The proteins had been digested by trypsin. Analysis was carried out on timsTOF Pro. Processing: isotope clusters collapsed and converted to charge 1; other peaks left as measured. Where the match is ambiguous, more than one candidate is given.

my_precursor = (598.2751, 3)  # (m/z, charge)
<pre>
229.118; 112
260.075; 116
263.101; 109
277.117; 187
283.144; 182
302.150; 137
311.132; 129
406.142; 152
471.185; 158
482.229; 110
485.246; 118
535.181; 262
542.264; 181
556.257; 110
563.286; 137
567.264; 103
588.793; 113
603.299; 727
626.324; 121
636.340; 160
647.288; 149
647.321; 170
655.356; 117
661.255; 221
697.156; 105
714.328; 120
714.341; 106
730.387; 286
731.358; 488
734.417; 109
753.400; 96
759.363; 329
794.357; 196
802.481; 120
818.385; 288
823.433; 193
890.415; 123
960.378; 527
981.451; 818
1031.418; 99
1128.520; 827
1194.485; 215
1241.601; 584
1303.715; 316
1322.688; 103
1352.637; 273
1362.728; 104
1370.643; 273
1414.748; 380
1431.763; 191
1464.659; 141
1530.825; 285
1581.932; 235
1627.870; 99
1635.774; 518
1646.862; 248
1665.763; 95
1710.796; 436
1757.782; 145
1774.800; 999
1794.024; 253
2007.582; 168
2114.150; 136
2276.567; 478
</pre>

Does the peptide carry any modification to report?
Yes; oxidation on M2.

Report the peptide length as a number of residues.
The peptide has 14 residues.

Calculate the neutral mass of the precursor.
It is 1791.803 Da, since (m/z − 1.00728) × 3 gives that value.

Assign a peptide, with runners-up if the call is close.
QM(ox)FELFYSQHFSGR - 99%

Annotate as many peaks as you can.
y5^2 (302.15), b3-17 (406.14), y8-18^2 (482.23), b4-17 (535.18), y5 (603.30), b5-18 (647.29), y6-17 (714.33), y6 (731.36), y12^2 (759.36), b6-18 (794.36), y7 (818.39), y8 (981.45), y9 (1128.52), y10 (1241.60), y11-18 (1352.64), y11 (1370.64)

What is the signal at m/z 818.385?
The ion observed at m/z 818.385 is y7. It represents the last 7 residues (SQHFSGR), charge 1+.

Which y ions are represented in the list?
y5, y6, y7, y8, y9, y10, y11 and y12.

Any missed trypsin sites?
No.

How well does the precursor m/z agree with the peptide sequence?
Theoretical m/z = 598.2752, thus error = -0.2 ppm.